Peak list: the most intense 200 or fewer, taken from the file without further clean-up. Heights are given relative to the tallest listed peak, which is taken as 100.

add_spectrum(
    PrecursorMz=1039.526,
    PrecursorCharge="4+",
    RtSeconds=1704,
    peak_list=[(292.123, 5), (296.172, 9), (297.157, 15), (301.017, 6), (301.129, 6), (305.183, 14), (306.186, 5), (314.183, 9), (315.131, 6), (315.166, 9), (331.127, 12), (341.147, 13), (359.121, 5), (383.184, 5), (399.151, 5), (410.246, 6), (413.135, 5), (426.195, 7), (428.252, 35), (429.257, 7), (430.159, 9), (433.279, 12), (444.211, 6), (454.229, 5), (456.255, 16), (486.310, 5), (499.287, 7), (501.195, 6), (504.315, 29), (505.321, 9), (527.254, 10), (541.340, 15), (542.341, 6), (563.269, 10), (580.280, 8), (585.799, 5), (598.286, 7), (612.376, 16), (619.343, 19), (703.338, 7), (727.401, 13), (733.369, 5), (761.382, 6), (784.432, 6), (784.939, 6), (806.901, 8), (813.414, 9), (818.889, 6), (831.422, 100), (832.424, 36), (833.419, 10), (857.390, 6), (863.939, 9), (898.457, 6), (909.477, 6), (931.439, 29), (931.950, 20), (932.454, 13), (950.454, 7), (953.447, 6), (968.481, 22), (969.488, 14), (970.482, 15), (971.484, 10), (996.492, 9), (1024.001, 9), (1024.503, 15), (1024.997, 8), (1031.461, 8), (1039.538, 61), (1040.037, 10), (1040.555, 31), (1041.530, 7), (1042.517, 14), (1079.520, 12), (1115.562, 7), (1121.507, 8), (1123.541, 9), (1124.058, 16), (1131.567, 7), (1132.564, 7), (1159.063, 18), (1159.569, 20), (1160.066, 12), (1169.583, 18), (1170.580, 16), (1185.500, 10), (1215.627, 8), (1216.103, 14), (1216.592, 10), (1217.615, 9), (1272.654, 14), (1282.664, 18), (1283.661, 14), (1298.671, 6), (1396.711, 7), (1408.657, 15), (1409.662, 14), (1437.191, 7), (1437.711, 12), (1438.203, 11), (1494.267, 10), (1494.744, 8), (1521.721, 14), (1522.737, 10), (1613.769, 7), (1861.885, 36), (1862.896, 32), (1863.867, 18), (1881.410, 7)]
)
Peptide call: IAKDLADNEAQINSELLAAQGKPQDIGGYYHPDDAKASK (prob. 0.99)
Modifications: none
Theoretical neutral mass: 4154.0556 Da
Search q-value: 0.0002
Protein match: Isocitrate dehydrogenase [NADP] (idh, A0A0K2G8E9)
Species: Nitrospira moscoviensis
Measured neutral mass: 4154.075 Da
Residues whose order the peaks leave open: I1-D4, N8-E9, S14-E15, A19-Q20, G21-K22, P23-Q24, G27-Y29, P32-D33, A37-K39
Ion assignments: 831.422 = y8; 1861.885 = y17; 832.424 = y8 iso1; 428.252 = b4; 1862.896 = y17 iso1; 504.315 = y5; 931.439 = y17++; 968.481 = y9; 1159.569 = y22++ iso1; 619.343 = y6; 1282.664 = b12; 1169.583 = b11; 1159.063 = y22++; 1170.580 = b11 iso1; 612.376 = b6; 1024.503 = b10-NH3; 970.482 = b9; 541.340 = b5; 1408.657 = y13; 305.183 = y3; 1409.662 = y13 iso1; 1521.721 = y14; 969.488 = y9 iso1; 1283.661 = b12 iso1; 727.401 = b7; 341.147 = internal PQD; 1079.520 = y20-NH3++; 331.127 = internal NSE; 1160.066 = y22++ iso2; 433.279 = y4; 971.484 = b9 iso1; 1024.001 = y19++; 314.183 = internal QGK; 315.166 = internal AKD; 505.321 = y5 iso1; 813.414 = y8-H2O; 430.159 = internal ADNE; 1123.541 = y21++; 1215.627 = y23++; 806.901 = b15++; 1396.711 = b13; 1132.564 = y10 iso1; 1041.530 = b10; 598.286 = internal PDDAKA; 1437.191 = y27++; 429.257 = b4 iso1; 950.454 = y9-H2O; 1131.567 = y10; 301.129 = internal YH; 315.131 = internal NEA; 444.211 = internal INSE; 818.889 = y15++; 542.341 = b5 iso1; 761.382 = y14++; 410.246 = b4-H2O; 953.447 = b9-NH3; 486.310 = y5-H2O; 454.229 = internal PQDI; 733.369 = b14-H2O++; 359.121 = internal DNE; 399.151 = internal PDDA; 306.186 = y3 iso1

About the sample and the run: The sample under study is from Nitrospira moscoviensis. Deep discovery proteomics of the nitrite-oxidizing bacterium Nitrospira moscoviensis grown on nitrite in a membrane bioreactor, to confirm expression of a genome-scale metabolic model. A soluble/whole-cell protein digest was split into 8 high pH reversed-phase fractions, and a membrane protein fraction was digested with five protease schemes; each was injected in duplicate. Experimental condition: strain: M-1; genome: NZ_CP011801.1; material: cells; medium: NOB mineral salts medium with nitrite; setting: membrane bioreactor, steady state; extract: membrane protein fraction (DDM solubilised). Protein cleavage by trypsin. Measurements were performed with Q Exactive as the instrument.